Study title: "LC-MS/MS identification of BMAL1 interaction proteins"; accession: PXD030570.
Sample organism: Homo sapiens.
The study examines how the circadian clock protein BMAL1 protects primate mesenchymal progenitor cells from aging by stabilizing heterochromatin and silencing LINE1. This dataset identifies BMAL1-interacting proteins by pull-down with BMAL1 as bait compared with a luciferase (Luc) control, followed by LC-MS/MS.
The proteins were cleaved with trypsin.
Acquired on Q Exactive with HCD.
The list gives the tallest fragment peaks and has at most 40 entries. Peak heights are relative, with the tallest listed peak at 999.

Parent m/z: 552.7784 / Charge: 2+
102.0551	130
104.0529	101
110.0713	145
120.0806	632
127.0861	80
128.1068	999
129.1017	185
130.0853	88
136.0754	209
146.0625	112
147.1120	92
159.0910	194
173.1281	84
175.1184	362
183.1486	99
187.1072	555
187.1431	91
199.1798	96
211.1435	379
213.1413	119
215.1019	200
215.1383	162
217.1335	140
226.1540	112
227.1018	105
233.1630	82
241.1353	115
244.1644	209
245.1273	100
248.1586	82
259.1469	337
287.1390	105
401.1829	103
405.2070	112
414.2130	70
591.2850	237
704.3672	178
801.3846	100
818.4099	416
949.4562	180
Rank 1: (ac)-LMNLWTER
Confidence in the match: very likely
Mass error: -1.0 ppm
Bonds covered: 7 of 7
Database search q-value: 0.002
Species: Homo sapiens
Order not fixed by the main ion series: none
Ion assignments: 102.0551 (imm(E)); 104.0529 (imm(M)); 128.1068 (a1); 159.0910 (imm(W)); 175.1184 (y1); 259.1469 (a2); 287.1390 (b2); 401.1829 (b3); 405.2070 (y3); 414.2130 (int. NLW); 591.2850 (y4); 704.3672 (y5); 801.3846 (b6); 818.4099 (y6); 949.4562 (y7)